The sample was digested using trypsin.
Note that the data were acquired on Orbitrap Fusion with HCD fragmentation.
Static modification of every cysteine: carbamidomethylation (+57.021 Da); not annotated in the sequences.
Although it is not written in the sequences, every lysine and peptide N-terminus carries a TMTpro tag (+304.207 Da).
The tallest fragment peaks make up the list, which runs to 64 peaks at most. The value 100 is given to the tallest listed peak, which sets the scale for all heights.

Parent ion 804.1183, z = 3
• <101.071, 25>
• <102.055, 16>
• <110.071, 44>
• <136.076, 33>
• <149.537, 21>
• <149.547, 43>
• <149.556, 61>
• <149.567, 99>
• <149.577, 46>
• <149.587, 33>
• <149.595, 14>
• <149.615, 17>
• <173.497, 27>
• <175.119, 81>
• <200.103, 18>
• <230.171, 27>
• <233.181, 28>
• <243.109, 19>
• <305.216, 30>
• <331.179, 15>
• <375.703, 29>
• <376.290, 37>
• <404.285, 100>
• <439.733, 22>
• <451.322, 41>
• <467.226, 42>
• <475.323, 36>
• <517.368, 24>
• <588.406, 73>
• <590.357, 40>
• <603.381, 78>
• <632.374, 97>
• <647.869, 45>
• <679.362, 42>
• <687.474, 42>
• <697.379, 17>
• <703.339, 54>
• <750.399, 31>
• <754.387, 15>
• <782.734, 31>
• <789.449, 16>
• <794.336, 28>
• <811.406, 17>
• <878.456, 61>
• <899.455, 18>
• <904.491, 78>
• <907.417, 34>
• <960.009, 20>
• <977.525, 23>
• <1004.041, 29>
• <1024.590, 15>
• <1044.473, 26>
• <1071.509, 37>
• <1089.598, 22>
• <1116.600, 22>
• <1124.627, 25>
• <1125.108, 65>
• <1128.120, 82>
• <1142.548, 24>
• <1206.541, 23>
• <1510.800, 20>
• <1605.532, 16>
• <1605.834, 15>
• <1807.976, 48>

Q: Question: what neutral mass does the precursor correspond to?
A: With 1.00728 as the proton mass, (m/z − 1.00728) × 3 = 2409.333 Da.

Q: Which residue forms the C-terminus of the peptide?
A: That is arginine (R).

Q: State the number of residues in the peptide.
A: 17 residues in total.

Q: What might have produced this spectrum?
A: VAQPSITDN(deam)KDGTVTVR (prob. 0.99)

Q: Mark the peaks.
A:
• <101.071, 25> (imm. Q)
• <102.055, 16> (?)
• <110.071, 44> (?)
• <136.076, 33> (?)
• <149.537, 21> (?)
• <149.547, 43> (?)
• <149.556, 61> (?)
• <149.567, 99> (?)
• <149.577, 46> (?)
• <149.587, 33> (?)
• <149.595, 14> (?)
• <149.615, 17> (?)
• <173.497, 27> (?)
• <175.119, 81> (y1)
• <200.103, 18> (?)
• <230.171, 27> (?)
• <233.181, 28> (?)
• <243.109, 19> (?)
• <305.216, 30> (tag ion)
• <331.179, 15> (?)
• <375.703, 29> (?)
• <376.290, 37> (a1)
• <404.285, 100> (b1)
• <439.733, 22> (?)
• <451.322, 41> (?)
• <467.226, 42> (?)
• <475.323, 36> (b2)
• <517.368, 24> (?)
• <588.406, 73> (?)
• <590.357, 40> (y8++)
• <603.381, 78> (b3)
• <632.374, 97> (y6)
• <647.869, 45> (y9++)
• <679.362, 42> (?)
• <687.474, 42> (?)
• <697.379, 17> (?)
• <703.339, 54> (?)
• <750.399, 31> (?)
• <754.387, 15> (?)
• <782.734, 31> (?)
• <789.449, 16> (?)
• <794.336, 28> (?)
• <811.406, 17> (?)
• <878.456, 61> (?)
• <899.455, 18> (?)
• <904.491, 78> (y14++)
• <907.417, 34> (?)
• <960.009, 20> (?)
• <977.525, 23> (?)
• <1004.041, 29> (y16++)
• <1024.590, 15> (?)
• <1044.473, 26> (?)
• <1071.509, 37> (?)
• <1089.598, 22> (?)
• <1116.600, 22> (?)
• <1124.627, 25> (?)
• <1125.108, 65> (?)
• <1128.120, 82> (?)
• <1142.548, 24> (?)
• <1206.541, 23> (?)
• <1510.800, 20> (y11)
• <1605.532, 16> (?)
• <1605.834, 15> (?)
• <1807.976, 48> (y14)

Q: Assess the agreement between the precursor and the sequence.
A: Calculated m/z: 804.1193; error: -1.2 ppm.

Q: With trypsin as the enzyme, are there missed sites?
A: Uncut after K10; total 1.

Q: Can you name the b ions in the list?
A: b1, b2 and b3.